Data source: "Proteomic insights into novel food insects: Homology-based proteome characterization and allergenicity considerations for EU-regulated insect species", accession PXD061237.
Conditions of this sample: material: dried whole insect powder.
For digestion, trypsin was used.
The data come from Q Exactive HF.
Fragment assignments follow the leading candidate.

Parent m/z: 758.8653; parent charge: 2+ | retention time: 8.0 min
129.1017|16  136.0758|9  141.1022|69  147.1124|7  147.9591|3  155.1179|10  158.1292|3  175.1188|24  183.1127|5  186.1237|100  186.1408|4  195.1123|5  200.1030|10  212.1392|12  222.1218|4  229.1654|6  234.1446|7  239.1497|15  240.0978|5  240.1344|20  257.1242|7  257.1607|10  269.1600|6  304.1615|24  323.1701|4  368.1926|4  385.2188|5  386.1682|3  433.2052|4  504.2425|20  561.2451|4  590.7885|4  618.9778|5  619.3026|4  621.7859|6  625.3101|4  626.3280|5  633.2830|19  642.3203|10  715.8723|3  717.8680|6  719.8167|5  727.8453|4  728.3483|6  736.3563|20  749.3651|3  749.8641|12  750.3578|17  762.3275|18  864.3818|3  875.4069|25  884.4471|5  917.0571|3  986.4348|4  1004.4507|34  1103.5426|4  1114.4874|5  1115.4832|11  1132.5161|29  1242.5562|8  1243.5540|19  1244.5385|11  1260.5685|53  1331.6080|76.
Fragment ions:
175.1188,y1
304.1615,y2
433.2052,y3
504.2425,y4
633.2830,y5
762.3275,y6
875.4069,y7
1004.4507,y8
1132.5161,y9
1260.5685,y10
1331.6080,y11
186.1237,b1
257.1607,b2
385.2188,b3
642.3203,b5
884.4471,b7
986.4348,y8-H2O
1115.4832,y9-NH3
1242.5562,y10-H2O
1243.5540,y10-NH3
621.7859,y10-H2O++
239.1497,b2-H2O
240.1344,b2-NH3
368.1926,b3-NH3
158.1292,a1
229.1654,a2
749.8641,precursor-H2O++
750.3578,precursor-NH3++
200.1030,internal AQ
257.1242,internal QQ
386.1682,internal QQE
Top hit: (cam)-KAQQELEEAEER (confidence 0.90)
Mods: carbamidomethylation on the N-terminus
Share of listed intensity explained: 69%
Backbone bonds with an ion: 11 of 11
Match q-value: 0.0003
Precursor neutral mass: 1515.716 Da